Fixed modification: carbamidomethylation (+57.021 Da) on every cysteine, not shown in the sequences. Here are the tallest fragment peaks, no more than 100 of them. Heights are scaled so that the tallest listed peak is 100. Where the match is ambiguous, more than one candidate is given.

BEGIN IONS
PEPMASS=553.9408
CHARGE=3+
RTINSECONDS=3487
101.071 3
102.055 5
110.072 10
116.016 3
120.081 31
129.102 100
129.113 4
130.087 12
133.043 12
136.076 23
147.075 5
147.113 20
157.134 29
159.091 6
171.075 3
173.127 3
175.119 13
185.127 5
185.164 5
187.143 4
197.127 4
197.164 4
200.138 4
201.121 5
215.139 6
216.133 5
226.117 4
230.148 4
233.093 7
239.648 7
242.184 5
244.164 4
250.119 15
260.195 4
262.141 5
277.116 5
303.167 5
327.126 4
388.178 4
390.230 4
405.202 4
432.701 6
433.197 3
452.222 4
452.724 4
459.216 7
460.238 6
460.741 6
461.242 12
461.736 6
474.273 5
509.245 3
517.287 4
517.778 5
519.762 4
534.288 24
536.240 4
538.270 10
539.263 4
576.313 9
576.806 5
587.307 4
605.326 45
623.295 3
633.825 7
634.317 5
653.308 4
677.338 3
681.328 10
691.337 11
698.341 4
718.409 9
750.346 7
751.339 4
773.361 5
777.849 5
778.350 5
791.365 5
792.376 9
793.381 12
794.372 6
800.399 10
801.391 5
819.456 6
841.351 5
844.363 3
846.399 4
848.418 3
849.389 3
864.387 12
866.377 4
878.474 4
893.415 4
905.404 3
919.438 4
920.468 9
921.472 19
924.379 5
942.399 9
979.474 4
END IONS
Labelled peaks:
129.102: y(1)-H2O
605.326: y(6)
120.081: immonium F
534.288: y(5)
147.113: y(1)
133.043: immonium C(cam)
130.087: y(1)-NH3
691.337: b(12)-NH3²⁺
681.328: b(5)
942.399: b(7)
718.409: y(7)
819.456: y(8)
460.238: y(4)-NH3
262.141: y(2)
303.167: y(6)²⁺
841.351: b(6)
924.379: b(7)-H2O
102.055: immonium E
390.230: y(3)
587.307: y(6)-H2O
979.474: y(9)
Possible peptides:
* KFEEFCTLAGSKDK [0.99]
Mods: only the fixed ones; Intensity explained: 41%; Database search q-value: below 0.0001; Neutral mass: 1658.801 Da; Order not fixed by the main ion series: K1-F5, G10-S11

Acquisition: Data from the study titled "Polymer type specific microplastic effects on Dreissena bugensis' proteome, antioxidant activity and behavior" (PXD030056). The sample under study is from Dreissena rostriformis bugensis. Experimental condition: material: digestive gland. Cleaved with trypsin. Acquired on Q Exactive HF-X.